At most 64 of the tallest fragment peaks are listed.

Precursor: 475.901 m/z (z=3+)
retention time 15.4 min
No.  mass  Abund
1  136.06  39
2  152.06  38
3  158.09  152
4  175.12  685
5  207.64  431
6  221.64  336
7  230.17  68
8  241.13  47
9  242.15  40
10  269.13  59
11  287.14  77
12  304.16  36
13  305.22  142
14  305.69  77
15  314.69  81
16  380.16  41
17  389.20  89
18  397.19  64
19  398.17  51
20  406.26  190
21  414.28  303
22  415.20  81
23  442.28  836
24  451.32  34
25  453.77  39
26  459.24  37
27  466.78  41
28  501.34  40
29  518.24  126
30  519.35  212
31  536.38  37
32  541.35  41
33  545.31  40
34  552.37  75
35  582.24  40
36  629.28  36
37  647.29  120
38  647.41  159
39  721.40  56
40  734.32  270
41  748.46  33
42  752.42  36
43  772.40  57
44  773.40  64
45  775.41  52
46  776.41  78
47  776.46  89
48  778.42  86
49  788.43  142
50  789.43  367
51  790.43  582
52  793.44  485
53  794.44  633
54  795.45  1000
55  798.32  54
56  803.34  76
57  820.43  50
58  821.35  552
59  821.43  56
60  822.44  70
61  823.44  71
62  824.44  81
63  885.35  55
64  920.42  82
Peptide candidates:
#1 (tmtpro)-HVSSEEM(ox)MR, uncertain
#2 (tmtpro)-HVSSEEMM(ox)R, outside chance
The fragments leave the site open.
Ion assignments (first sequence):
442.28 b1
175.12 y1
821.35 y7-CH4SO
221.64 b1^2
414.28 a1
734.32 y6-CH4SO
158.09 y1-NH3
305.22 whole tag
518.24 y4-CH4SO
647.29 y5-CH4SO
389.20 y3-CH4SO
920.42 y8-CH4SO
314.69 b3^2
305.69 b3-H2O^2
885.35 y7
798.32 y6
541.35 b2
582.24 y4

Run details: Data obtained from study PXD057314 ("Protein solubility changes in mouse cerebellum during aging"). The sample is from Mus musculus. The sample: run type: fraction series; material: cerebellum; fraction: 42. Digestion protease: trypsin. These are HCD spectra acquired on Orbitrap Exploris 480.